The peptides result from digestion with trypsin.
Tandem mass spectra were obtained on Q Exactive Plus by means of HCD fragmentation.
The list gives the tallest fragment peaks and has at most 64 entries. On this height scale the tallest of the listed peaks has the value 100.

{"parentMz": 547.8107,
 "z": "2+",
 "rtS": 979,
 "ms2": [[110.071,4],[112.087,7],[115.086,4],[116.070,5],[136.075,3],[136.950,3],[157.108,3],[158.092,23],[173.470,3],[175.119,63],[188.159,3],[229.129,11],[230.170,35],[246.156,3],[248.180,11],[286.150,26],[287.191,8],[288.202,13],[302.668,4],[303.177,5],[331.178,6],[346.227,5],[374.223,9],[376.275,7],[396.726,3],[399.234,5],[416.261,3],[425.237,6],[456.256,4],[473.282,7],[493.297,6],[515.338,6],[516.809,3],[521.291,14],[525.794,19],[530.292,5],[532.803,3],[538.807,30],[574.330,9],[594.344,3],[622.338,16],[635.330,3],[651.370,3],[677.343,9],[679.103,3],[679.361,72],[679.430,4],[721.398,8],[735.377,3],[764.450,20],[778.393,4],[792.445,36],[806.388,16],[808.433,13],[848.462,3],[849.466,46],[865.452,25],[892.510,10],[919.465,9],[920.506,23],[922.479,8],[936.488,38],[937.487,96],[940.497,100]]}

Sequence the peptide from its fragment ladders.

The precursor ion (m/z 547.8107, charge 2+) has a neutral mass of 1093.607 Da.

The y ladder begins at 19.018 (water plus a proton) and is read from the C-terminus:
y1 175.119: +156.101 = R
y2 246.156: +71.037 = A
y3 303.177: +57.021 = G
y4 416.261: +113.084 = L/I
y5 473.282: +57.021 = G
y6 574.330: +101.048 = T
y7 721.398: +147.068 = F
y8 808.433: +87.035 = S
Step from the final y ion to the whole peptide (MH+): 286.18 = G with the terminal +229.16

The b ions, taken from the N-terminus, build up from a proton (1.007):
b1 287.191: +286.184 = G with the terminal +229.16
b2 374.223: +87.032 = S
b3 521.291: +147.068 = F
b4 622.338: +101.047 = T
b5 679.361: +57.023 = G
b6 792.445: +113.084 = L/I
b7 849.466: +57.021 = G
b8 920.506: +71.040 = A
What is left from the last b ion to MH+ less water: 156.10 = R

The peptide comes out as [TMT6plex]-GSFTGLGAR, calculated mass 1093.608 Da. Caveat: nothing in these steps tells L from I.

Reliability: confident, 99%
What each peak is: {"immonium R-NH3": 112.087, "y1-H2O": 157.108, "y1-NH3": 158.092, "y1": 175.119, "y2-NH3": 229.129, "whole tag": 230.170, "y2": 246.156, "y3-NH3": 286.150, "b1": 287.191, "y3": 303.177, "a2": 346.227, "b2": 374.223, "y4-NH3": 399.234, "y4": 416.261, "y5-NH3": 456.256, "y5": 473.282, "a3": 493.297, "b3": 521.291, "p-H2O++": 538.807, "y6": 574.330, "a4": 594.344, "b4": 622.338, "a5": 651.370, "b5": 679.361, "y7": 721.398, "a6": 764.450, "b6": 792.445, "y8": 808.433, "b7": 849.466, "a8": 892.510, "b8": 920.506}